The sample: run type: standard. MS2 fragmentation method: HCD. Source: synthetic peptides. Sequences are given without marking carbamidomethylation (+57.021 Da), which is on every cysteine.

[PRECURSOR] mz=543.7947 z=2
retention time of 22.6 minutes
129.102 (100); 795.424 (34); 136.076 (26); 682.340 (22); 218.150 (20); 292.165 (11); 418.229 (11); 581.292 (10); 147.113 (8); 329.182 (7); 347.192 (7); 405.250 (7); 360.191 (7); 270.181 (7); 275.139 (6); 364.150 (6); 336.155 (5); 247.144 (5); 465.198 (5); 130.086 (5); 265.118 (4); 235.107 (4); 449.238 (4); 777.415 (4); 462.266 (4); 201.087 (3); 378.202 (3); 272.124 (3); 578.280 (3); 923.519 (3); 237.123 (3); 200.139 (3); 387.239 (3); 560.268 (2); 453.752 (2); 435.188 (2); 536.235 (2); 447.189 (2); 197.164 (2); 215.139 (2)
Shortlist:
1) YKLTYAEAK, probability 99%
Chemical formula: C51H79N11O15; Theoretical neutral mass: 1085.5757 Da; Precursor mass error: -0.8 ppm; Bonds covered: 8 of 8; Observed mass: 1085.575 Da; Stretches of unproven order: none
What each peak is:
129.102 (100) y(1)-H2O; 795.424 (34) y(7); 136.076 (26) Imm-Y; 682.340 (22) y(6); 218.150 (20) y(2); 292.165 (11) b(2); 418.229 (11) y(4); 581.292 (10) y(5); 147.113 (8) y(1); 329.182 (7) y(3)-H2O; 347.192 (7) y(3); 405.250 (7) b(3); 360.191 (7) int LTY-H2O; 270.181 (7) n/a; 275.139 (6) b(2)-NH3; 364.150 (6) int YAE; 336.155 (5) int TYA; 247.144 (5) n/a; 465.198 (5) int TYAE; 130.086 (5) y(1)-NH3; 265.118 (4) int TY; 235.107 (4) int YA; 449.238 (4) int LTYA; 777.415 (4) y(7)-H2O; 462.266 (4) y(8)(2+); 201.087 (3) int AE; 378.202 (3) int LTY; 272.124 (3) int AEA; 578.280 (3) n/a; 923.519 (3) y(8); 237.123 (3) int TY-CO; 200.139 (3) y(2)-H2O; 387.239 (3) b(3)-H2O; 560.268 (2) n/a; 453.752 (2) y(8)-NH3(2+); 435.188 (2) int YAEA; 536.235 (2) n/a; 447.189 (2) n/a; 197.164 (2) n/a; 215.139 (2) int LT